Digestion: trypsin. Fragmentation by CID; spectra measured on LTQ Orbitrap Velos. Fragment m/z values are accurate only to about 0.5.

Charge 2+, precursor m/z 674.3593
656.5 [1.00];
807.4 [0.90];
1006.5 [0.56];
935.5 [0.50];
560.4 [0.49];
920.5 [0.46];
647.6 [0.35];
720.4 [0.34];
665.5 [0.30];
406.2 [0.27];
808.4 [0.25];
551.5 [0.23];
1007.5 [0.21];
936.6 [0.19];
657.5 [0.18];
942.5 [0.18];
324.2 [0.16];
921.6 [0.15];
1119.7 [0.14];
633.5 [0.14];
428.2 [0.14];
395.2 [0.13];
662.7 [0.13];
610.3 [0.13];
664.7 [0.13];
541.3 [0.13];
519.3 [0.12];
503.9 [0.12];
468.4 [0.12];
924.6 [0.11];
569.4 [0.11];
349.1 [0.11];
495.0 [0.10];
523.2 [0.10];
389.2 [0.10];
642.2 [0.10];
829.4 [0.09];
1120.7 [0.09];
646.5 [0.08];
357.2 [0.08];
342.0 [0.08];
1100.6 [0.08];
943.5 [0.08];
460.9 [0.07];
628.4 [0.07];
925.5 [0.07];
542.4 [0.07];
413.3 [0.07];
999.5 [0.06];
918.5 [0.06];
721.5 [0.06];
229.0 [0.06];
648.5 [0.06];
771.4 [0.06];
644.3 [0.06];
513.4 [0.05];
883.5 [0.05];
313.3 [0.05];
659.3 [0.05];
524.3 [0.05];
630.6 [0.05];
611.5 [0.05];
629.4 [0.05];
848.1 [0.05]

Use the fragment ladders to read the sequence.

Charge 2+ and m/z 674.3593 put the neutral mass of the precursor at 1346.704 Da.

y series, read from the C-terminus, beginning at water plus a proton (19.018):
y? 349.1: +330.1 = perhaps C(+71.04) + R (order unknown)
y? 406.2: +57.1 = G
y? 519.3: +113.1 = L/I
y? 633.5: +114.2 = N
y? 720.4: +86.9 = S
y? 807.4: +87.0 = S
y? 935.5: +128.1 = K/Q
y? 1006.5: +71.0 = A
y? 1119.7: +113.2 = L/I
Taking the last y ion from MH+ leaves 228.0 = perhaps D + L/I, or E + V, or M + P, or N + N (order unknown)

The b series goes from the N-terminus, and its starting value is a proton (1.007):
b2 229.0: +228.0 = perhaps D + L/I, or E + V, or M + P, or N + N (order unknown)
b4 413.3: +184.3 = perhaps A + L/I, or P + S (order unknown)
b5 541.3: +128.0 = K/Q
b6 628.4: +87.1 = S
b8 829.4: +201.0 = perhaps N + S (order unknown)
b9 942.5: +113.1 = L/I
b10 999.5: +57.0 = G
b11 1100.6: +101.1 = T
What remains between the final b ion and the whole peptide (MH+, less water)? 229.1 = perhaps D + N, or K/Q + T (order unknown)

That gives <gap 228.0>LA(K/Q)SSNLGT<gap 229.1>; these steps do not settle the rest. L stands for leucine or isoleucine, which have the same mass.

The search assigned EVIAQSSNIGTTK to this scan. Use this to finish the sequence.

The gap of 228.0 is EV, calculated 228.111.
The gap of 229.1 is TK, calculated 229.143.
Calculated mass 1346.704 Da; observed 1346.704 Da.

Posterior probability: 99%
Ions assigned: b2 229.0 | b3-H2O 324.2 | y3 349.1 | y4-NH3 389.2 | b4-H2O 395.2 | y4 406.2 | b4 413.3 | y9++ 468.4 | y10++ 503.9 | a5 513.4 | y5 519.3 | b5-H2O 523.2 | b5 541.3 | y11-H2O++ 551.5 | y11++ 560.4 | b6-H2O 610.3 | b6-H2O 13C 611.5 | b6 628.4 | y6 633.5 | p-H2O++ 665.5 | y7 720.4 | y7 13C 721.5 | y8 807.4 | y8 13C 808.4 | b8 829.4 | y9-NH3 918.5 | y9 935.5 | y9 13C 936.6 | b9 942.5 | b9 13C 943.5 | b10 999.5 | y10 1006.5 | y10 13C 1007.5 | b11 1100.6 | y11 1119.7 | y11 13C 1120.7